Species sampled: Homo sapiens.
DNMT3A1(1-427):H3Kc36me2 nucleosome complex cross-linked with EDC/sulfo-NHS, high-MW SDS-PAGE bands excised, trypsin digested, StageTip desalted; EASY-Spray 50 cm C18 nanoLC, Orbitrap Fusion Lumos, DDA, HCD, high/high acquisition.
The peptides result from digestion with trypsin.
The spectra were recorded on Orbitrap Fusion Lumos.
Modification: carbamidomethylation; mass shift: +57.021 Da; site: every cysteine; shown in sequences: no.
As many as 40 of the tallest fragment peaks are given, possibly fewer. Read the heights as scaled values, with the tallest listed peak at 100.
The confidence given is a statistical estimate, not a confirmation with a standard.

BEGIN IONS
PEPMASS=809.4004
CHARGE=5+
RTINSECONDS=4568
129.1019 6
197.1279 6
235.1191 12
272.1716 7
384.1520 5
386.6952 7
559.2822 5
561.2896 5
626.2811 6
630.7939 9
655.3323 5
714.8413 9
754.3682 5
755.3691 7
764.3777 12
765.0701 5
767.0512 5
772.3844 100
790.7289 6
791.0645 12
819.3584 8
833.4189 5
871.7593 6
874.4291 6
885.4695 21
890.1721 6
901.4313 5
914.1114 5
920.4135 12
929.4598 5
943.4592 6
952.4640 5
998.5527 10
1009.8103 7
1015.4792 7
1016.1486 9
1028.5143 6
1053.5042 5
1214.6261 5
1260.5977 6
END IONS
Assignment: HPPVESGDTPKDPAVISK[Acetyl]SPSMAQDSGASELLPNGDLEK (0.30)
Neutral mass: 4041.966 Da
Fragment assignments:
y7	772.3844
y8	885.4695
b23+++	791.0645
b15++	764.3777
b9	920.4135
b2	235.1191
y9	998.5527
b12++	630.7939
b14++	714.8413
b8	819.3584
y7++	386.6952
int(PNGDLE)	626.2811
int(PV)	197.1279
y1-H2O	129.1019
b12	1260.5977
int(PNGD)	384.1520
y5	561.2896
y11	1214.6261
y7-H2O	754.3682
b31+++	1053.5042